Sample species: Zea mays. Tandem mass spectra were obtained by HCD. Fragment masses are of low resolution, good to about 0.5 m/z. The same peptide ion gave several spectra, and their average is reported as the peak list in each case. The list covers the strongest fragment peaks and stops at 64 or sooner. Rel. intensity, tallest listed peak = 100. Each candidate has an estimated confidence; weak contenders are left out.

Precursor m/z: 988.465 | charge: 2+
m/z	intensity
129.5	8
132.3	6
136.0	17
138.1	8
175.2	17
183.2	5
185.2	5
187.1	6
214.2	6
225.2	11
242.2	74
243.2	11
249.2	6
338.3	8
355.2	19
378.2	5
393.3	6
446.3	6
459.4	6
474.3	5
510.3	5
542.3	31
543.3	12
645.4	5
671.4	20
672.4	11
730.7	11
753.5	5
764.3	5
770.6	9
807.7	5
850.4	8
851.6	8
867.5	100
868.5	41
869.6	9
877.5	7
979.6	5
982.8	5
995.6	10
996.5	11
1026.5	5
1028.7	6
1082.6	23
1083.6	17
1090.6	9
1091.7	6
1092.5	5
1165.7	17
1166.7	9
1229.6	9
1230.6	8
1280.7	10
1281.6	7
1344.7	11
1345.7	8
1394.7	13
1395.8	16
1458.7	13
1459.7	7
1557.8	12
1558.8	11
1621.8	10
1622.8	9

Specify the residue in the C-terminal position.
That is arginine (R).

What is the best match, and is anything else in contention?
LQIYNDM[+15.9949]SQPVEGFYR
Probability correct: 0.99

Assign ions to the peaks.
175.2	y1
214.2	a2
225.2	b2-NH3
242.2	b2
338.3	y2 or b3-NH3
355.2	b3
542.3	y4
543.3	y4 isotope
671.4	y5
672.4	y5 isotope
753.5	y6-NH3
770.6	y6
850.4	y7-NH3
867.5	y7
868.5	y7 isotope
877.5	b7-NH3
979.6	precursor-H2O++
995.6	y8
1082.6	y9
1083.6	y9 isotope
1229.6	y10
1230.6	y10 isotope
1344.7	y11
1345.7	y11 isotope
1458.7	y12
1459.7	y12 isotope
1621.8	y13
1622.8	y13 isotope